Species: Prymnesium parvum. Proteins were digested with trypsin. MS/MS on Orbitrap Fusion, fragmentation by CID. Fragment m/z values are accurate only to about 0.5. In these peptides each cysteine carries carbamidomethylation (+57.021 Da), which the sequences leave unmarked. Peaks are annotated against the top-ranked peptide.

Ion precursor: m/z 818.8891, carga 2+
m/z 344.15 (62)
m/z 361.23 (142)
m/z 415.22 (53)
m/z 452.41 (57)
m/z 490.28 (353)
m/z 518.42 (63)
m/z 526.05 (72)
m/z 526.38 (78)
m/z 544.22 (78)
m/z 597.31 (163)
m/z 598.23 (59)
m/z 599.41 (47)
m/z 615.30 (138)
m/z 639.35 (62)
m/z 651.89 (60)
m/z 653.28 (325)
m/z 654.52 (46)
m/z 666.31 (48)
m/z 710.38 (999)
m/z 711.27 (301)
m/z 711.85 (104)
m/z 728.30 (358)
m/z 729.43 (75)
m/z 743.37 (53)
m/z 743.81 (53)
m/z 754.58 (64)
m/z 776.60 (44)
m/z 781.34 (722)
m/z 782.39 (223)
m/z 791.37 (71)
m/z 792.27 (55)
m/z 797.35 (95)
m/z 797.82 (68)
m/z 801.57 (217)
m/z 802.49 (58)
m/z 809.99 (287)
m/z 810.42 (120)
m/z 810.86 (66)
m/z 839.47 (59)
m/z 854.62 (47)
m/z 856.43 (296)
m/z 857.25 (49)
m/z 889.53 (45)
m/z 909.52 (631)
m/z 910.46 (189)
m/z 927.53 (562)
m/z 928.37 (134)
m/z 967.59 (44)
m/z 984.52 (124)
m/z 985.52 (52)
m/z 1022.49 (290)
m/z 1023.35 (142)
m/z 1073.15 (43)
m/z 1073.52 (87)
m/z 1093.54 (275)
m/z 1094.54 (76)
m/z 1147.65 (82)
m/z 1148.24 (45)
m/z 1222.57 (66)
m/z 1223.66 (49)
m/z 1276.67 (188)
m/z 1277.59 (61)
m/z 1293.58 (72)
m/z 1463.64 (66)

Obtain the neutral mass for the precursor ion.
Taking the proton mass 1.00728 off the m/z and then multiplying by 2 gives 1635.764 Da.

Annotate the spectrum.
361.23 [y3], 415.22 [b4], 490.28 [y4], 526.38 [b5-H2O], 544.22 [b5], 597.31 [b6-H2O], 598.23 [b6-H2O+i], 615.30 [b6], 653.28 [y5], 710.38 [y6], 711.27 [y6+i], 711.85 [y13^2], 728.30 [b7], 729.43 [b7+i], 781.34 [y7], 782.39 [y7+i], 809.99 [precursor-H2O^2], 839.47 [b8-NH3], 856.43 [b8], 857.25 [b8+i], 909.52 [y8 or b9-H2O], 927.53 [b9], 928.37 [b9+i], 967.59 [b10-NH3], 984.52 [b10], 985.52 [b10+i], 1022.49 [y9], 1023.35 [y9+i], 1093.54 [y10], 1094.54 [y10+i], 1147.65 [b11], 1222.57 [y11], 1223.66 [y11+i], 1276.67 [b12], 1277.59 [b12+i], 1293.58 [y12]

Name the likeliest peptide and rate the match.
TLEAEALQAGYEGER 99%

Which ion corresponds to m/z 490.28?
The identity of the m/z 490.28 peak is y4: the last 4 residues (EGER), charge 1+.